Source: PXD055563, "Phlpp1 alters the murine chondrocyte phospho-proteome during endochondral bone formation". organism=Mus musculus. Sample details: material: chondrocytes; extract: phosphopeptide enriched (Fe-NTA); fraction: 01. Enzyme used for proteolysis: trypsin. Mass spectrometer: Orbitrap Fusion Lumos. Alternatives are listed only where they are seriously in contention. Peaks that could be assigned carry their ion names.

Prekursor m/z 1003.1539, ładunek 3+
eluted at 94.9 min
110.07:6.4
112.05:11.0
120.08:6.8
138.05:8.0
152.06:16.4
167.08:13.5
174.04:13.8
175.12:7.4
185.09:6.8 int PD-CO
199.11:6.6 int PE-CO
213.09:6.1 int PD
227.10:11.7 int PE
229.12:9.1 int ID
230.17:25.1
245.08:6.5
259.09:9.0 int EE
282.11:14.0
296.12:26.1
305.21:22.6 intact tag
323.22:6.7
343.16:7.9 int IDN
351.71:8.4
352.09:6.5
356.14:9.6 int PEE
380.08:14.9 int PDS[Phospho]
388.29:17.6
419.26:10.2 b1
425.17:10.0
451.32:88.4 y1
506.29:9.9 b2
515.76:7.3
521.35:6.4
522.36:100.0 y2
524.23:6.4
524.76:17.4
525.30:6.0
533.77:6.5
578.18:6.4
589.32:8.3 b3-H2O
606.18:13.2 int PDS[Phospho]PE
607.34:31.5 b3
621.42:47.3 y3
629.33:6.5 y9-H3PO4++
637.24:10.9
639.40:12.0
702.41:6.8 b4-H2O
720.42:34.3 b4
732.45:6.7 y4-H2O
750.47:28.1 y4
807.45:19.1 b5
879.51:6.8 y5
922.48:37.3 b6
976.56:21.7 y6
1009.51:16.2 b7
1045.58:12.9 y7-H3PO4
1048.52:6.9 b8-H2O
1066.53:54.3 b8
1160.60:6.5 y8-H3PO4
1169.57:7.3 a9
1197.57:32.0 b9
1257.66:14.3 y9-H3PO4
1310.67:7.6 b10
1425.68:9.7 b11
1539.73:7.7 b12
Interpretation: [TMTpro]-NSTLSDSGMIDNLPDS[Phospho]PEEVAK[TMTpro]
Certainty: very high, 99%
Modifications: a TMTpro tag on the N-terminus, phosphorylation on S16 and a TMTpro tag on K22
Monoisotopic mass: 3006.4390 Da
Bonds covered: 18 of 21
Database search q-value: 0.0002
Stretches of unproven order: L13-S16